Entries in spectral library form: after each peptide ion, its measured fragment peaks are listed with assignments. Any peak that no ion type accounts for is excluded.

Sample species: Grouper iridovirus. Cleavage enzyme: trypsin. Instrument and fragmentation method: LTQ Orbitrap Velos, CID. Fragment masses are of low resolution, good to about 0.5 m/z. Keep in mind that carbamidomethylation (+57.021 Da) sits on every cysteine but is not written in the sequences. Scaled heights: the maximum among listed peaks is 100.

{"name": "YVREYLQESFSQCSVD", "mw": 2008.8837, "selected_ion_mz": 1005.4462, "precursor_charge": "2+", "peak_mz": [1691.1, 1531.9, 1530.9, 1404.0, 1403.0, 1316.8, 1316.0, 1299.8, 1187.7, 1186.7, 1169.9, 1168.8, 1082.8, 1081.7, 1058.7, 952.8, 939.1, 929.4, 889.6, 874.5, 842.4, 825.6, 824.6, 711.6, 695.2, 480.5], "I": [13, 13, 58, 12, 32, 25, 100, 20, 12, 37, 14, 48, 28, 94, 19, 76, 47, 33, 28, 8, 14, 18, 47, 34, 24, 16], "assignment": ["b13", "b12+i", "b12", "b11+i", "b11", "b10+i", "b10", "y11", "y10+i", "y10", "b9+i", "b9", "b8+i", "b8", "y9", "b7", "b15^2", "y8", "b14^2", "y14^2", "y7", "b6+i", "b6", "b5", "y6", "y4"]}
P(correct): 0.99

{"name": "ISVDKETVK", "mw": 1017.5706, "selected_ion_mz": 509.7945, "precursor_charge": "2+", "peak_mz": [906.6, 905.7, 873.5, 872.5, 854.4, 819.5, 818.5, 720.6, 719.4, 672.4, 605.4, 604.4, 587.4, 501.0, 476.4, 458.3, 453.4, 444.5, 415.2, 409.9, 347.4, 201.1, 173.1], "I": [4, 11, 5, 11, 4, 9, 23, 8, 26, 6, 4, 14, 6, 64, 9, 7, 100, 10, 5, 42, 7, 9, 5], "assignment": ["y8+i", "y8", "b8+i", "b8", "b8-H2O", "y7+i", "y7", "y6+i", "y6", "b6", "y5+i", "y5", "y5-NH3", "precursor-H2O^2", "y4", "y4-H2O", "y8^2", "y8-H2O^2", "b4", "y7^2", "y3", "b2", "a2"]}
P(correct): 0.99

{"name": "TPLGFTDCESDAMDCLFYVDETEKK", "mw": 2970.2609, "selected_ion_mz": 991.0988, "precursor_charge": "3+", "peak_mz": [1547.9, 1546.8, 1541.8, 1540.8, 1432.8, 1431.9, 1425.8, 1330.6, 1295.7, 1294.6, 1272.7, 1271.8, 1228.6, 1224.6, 1223.7, 1178.4, 1159.7, 1158.7, 1120.8, 1012.6, 1011.6, 976.2, 925.5, 875.2, 849.5, 848.5, 774.3, 749.5, 732.4, 716.4, 713.4, 648.1, 635.5, 634.4, 580.0, 516.5, 506.3, 498.3], "I": [18, 16, 18, 16, 26, 25, 16, 39, 33, 34, 19, 30, 81, 28, 36, 87, 48, 100, 73, 54, 67, 31, 50, 43, 26, 66, 24, 54, 19, 30, 16, 39, 15, 36, 24, 24, 16, 21], "assignment": ["y12+i", "y12", "b14+i", "b14", "y11+i", "y11", "b13", "y22^2", "b12+i", "b12", "y10+i", "y10", "y20^2", "b11+i", "b11", "y19^2", "y9+i", "y9", "y18^2", "y8+i", "y8", "y16^2", "y23^3", "y14^2", "y7+i", "y7", "y12^2", "y6", "b7", "y11^2", "b13^2", "b12^2", "y5+i", "y5", "y9^2", "y12^3 or b5", "y8^2", "b5-H2O"]}
P(correct): 0.99